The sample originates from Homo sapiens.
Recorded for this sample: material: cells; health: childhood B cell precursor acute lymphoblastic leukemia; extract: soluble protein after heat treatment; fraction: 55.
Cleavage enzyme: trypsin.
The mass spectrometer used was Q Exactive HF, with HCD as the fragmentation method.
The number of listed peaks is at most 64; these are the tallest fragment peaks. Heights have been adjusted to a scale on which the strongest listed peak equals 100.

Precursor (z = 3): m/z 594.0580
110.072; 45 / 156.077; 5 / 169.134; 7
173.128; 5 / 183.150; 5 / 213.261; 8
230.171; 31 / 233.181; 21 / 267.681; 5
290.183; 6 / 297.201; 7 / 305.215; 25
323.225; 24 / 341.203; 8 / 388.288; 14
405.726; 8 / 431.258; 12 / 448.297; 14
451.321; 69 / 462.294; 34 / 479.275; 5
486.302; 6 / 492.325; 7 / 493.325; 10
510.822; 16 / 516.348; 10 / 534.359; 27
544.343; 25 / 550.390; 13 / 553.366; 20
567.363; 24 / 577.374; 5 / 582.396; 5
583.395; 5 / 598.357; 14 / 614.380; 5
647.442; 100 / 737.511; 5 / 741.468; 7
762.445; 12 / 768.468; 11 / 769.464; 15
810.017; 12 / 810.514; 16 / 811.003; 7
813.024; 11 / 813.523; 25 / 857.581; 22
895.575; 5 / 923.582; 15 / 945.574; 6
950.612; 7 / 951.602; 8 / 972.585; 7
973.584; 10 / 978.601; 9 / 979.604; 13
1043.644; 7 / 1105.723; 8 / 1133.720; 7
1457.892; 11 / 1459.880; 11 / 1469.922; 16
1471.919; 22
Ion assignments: y1+ +K[TMTpro] 451.321; y2+ +V 550.390; y3+ +P 647.442; y5+ +PL 857.581; y7+ +GE 1043.644; b1+ +[TMTpro]-K[TMTpro] 737.511; b3+ +GE 923.582; b3++ 462.294; b4++ +P 510.822; b5+ +L 1133.720; b5++ 567.363; a5+ 1105.723; intact tag 305.215
Plausible peptides:
#1 [TMTpro]-K[TMTpro]GEPLPVK[TMTpro], probability 99%
Mass error: +4.6 ppm
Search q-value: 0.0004
Species: Homo sapiens
Residues whose order the peaks leave open: G2-E3